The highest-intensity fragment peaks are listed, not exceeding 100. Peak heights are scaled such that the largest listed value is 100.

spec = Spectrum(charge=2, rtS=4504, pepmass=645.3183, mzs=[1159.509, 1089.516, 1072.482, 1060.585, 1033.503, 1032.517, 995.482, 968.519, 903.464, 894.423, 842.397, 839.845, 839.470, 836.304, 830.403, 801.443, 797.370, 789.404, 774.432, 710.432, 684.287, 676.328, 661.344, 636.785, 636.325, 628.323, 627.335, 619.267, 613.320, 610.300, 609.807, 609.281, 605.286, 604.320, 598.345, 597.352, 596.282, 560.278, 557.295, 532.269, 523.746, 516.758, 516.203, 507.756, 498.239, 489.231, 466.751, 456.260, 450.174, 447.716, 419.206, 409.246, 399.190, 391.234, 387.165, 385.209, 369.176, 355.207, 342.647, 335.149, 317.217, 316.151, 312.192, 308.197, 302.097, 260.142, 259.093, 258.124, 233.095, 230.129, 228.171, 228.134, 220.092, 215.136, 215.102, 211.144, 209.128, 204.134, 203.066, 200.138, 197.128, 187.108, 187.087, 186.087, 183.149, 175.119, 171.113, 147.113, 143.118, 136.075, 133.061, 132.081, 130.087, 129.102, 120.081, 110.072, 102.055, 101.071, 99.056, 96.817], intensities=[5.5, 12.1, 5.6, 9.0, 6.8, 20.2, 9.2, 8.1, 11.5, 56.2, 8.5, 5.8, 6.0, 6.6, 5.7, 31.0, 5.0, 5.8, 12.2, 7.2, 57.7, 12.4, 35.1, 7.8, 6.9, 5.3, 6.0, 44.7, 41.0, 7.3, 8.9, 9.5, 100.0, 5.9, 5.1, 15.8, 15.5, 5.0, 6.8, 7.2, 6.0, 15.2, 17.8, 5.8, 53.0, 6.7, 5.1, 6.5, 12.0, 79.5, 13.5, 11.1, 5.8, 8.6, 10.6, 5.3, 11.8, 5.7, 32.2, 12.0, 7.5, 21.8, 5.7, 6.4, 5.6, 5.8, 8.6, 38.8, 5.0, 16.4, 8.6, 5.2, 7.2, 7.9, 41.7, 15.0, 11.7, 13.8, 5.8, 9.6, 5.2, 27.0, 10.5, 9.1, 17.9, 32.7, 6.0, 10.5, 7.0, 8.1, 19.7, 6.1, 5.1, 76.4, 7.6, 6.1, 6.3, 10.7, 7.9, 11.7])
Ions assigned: 175.119 is y1 | 419.206 is y3 | 604.320 is y5 | 661.344 is y6 | 774.432 is y7 | 903.464 is y8 | 1032.517 is y9 | 516.758 is y9++ | 609.807 is y10++ | 258.124 is b2 | 387.165 is b3 | 516.203 is b4 | 355.207 is y3-CH4SO | 710.432 is y7-CH4SO | 839.470 is y8-CH4SO | 968.519 is y9-CH4SO | 507.756 is y9-H2O++ | 230.129 is a2 | 613.320 is precursor-CH4SO++ | 636.325 is precursor-H2O++ | 102.055 is imm. E
Call: AWEEIGGKPM[+15.9949]R (confidence 99%)
PTMs: oxidation on M10
Monoisotopic mass: 1288.6234 Da
Mass error: -1.1 ppm
Share of listed intensity explained: 22%
Backbone bonds with an ion: 8 of 10
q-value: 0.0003
Residues the ladder does not order: G7-K8, P9-M10

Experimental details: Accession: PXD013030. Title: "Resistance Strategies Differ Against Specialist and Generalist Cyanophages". Recorded for this sample: organism: Synechococcus; treatment: cyanophage infection. The proteins had been digested by trypsin. Acquired on Q Exactive with HCD.